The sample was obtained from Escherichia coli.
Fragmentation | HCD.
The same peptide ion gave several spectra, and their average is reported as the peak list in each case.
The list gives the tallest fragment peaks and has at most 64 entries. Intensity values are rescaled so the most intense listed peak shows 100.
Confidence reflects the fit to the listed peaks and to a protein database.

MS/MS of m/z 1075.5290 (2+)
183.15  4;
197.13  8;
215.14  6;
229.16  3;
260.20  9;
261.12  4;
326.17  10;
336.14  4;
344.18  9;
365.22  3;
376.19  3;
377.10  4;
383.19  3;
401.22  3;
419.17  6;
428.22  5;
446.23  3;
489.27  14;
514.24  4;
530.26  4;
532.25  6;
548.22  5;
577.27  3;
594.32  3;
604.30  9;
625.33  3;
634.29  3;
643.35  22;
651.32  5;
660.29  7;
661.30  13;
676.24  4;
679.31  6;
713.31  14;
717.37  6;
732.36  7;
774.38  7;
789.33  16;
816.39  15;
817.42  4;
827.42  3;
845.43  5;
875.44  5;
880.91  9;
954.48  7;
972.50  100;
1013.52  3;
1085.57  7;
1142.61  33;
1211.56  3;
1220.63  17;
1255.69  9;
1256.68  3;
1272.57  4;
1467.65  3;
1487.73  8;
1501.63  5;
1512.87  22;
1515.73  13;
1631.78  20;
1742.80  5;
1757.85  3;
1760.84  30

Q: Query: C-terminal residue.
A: K, lysine.

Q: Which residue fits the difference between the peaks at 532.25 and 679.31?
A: It works out to 147.06, which fits phenylalanine (F) (residue mass 147.07).

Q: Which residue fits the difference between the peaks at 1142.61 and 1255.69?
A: The gap amounts to 113.08; the matching residue is leucine or isoleucine (L/I) at residue mass 113.08.

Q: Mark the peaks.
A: 260.20: y(2) +IK, 489.27: y(4) +ND, 604.30: y(5) +D, 717.37: y(6) +I, 875.44: y(8) +GT, 972.50: y(9) +P, 1085.57: y(10) +L, 1142.61: y(11) +G, 1255.69: y(12) +I, 215.14: b(2) +LT, 344.18: b(3) +E, 532.25: b(5) +MG, 679.31: b(6) +F, 954.48: y(9)-H2O, 197.13: b(2)-H2O, 326.17: b(3)-H2O, 514.24: b(5)-H2O, 661.30: b(6)-H2O, 1757.85: b(17)-H2O, 651.32: a(6), 261.12: internal-FP[Oxidation], 336.14: internal-MGF, 1256.68: y(12) isotope

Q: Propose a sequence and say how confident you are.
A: LTEMGFP[Oxidation]CIGLPGTIDNDIK 99%

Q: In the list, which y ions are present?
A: y2, y4, y5, y6, y8, y9, y10, y11 and y12.

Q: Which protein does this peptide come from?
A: ATP-dependent 6-phosphofructokinase isozyme 1 (pfkA, P0A796), residues 113 to 132.

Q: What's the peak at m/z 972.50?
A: m/z 972.50 is labelled y(9), which refers to the last 9 residues (PGTIDNDIK), charge 1+.

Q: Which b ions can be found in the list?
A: b2, b3, b5 and b6.